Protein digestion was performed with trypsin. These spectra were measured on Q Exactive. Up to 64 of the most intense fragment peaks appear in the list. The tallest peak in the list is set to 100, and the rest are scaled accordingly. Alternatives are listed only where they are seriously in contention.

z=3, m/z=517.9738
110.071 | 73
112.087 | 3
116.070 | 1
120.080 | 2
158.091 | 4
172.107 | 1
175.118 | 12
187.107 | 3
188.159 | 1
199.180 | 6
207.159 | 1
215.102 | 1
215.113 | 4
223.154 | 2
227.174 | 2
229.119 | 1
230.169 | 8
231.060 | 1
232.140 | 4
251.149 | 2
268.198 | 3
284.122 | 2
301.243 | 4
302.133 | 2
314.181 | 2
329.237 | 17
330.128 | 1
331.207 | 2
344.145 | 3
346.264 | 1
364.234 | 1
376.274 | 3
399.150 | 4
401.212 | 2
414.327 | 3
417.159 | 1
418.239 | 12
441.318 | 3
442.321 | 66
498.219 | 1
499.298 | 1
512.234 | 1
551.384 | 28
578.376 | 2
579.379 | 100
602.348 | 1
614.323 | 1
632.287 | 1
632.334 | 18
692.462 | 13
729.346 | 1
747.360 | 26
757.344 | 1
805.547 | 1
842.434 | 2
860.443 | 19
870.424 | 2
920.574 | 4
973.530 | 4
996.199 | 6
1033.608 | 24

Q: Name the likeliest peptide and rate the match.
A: (tmt)-VLHLLDDVSVGR
Confidence in the match: confident

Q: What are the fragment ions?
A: 175.118 y1, 232.140 y2, 331.207 y3, 418.239 y4, 632.334 y6, 747.360 y7, 860.443 y8, 973.530 y9, 329.237 b1, 442.321 b2, 579.379 b3, 692.462 b4, 805.547 b5, 920.574 b6, 158.091 y1-NH3, 215.113 y2-NH3, 314.181 y3-NH3, 401.212 y4-NH3, 499.298 y5-H2O, 614.323 y6-H2O, 729.346 y7-H2O, 842.434 y8-H2O, 602.348 b9-H2O^2+, 301.243 a1, 414.327 a2, 551.384 a3, 187.107 VS internal, 199.180 LL-CO internal, 215.102 DV internal, 223.154 LH-CO internal, 227.174 LL internal, 229.119 LD internal, 231.060 DD internal, 251.149 LH internal, 284.122 DVS-H2O internal, 302.133 DVS internal, 330.128 DDV internal, 344.145 LDD internal, 364.234 LHL internal, 417.159 DDVS internal, 110.071 immonium H, 112.087 immonium R-NH3, 230.169 cleaved tag

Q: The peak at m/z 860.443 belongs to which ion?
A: m/z 860.443, ion y8, the last 8 residues (LDDVSVGR), charge 1+.

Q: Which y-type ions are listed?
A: y1, y2, y3, y4, y6, y7, y8 and y9.

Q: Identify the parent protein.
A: MMS19 nucleotide excision repair protein (NEMVEDRAFT_v1g212030, A7SGP8), residues 698 to 709.

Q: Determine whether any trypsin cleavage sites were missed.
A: None present.